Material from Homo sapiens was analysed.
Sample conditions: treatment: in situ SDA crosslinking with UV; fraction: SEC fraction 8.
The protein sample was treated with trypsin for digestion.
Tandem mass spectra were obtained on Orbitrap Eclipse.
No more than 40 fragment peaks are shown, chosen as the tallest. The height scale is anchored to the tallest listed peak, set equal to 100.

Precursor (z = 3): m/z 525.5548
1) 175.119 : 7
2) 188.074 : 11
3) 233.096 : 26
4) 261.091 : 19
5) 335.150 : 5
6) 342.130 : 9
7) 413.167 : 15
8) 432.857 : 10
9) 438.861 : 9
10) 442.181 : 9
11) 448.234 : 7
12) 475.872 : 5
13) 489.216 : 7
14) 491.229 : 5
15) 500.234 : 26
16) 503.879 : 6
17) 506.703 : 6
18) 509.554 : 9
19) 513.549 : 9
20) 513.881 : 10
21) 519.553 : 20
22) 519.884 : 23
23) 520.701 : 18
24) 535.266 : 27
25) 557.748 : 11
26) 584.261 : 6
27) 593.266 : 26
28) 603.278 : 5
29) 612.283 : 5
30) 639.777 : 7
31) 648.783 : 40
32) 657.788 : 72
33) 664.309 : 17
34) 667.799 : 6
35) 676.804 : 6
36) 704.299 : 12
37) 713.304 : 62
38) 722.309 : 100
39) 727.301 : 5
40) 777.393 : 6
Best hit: MEEADALIESLC[+57.0215]R, carrying a calcium ion in place of two protons (+37.947 Da) at an undetermined site
P(correct): 90%
Competing matches: none found
Protein: 26S proteasome non-ATPase regulatory subunit 1 (PSMD1, Q99460)
Position in protein: 560-572
Protein's organism: Homo sapiens
Fragment matches:
m/z 722.309: y12++
m/z 657.788: y11++
m/z 713.304: y12-H2O++
m/z 648.783: y11-H2O++
m/z 535.266: y4
m/z 233.096: a2
m/z 593.266: y10++
m/z 519.884: parent-NH3+++
m/z 519.553: parent-H2O+++
m/z 261.091: b2
m/z 664.309: y5
m/z 557.748: y9++
m/z 438.861: y11+++
m/z 175.119: y1
m/z 448.234: y3
m/z 584.261: y10-H2O++
m/z 777.393: y6
m/z 335.150: y2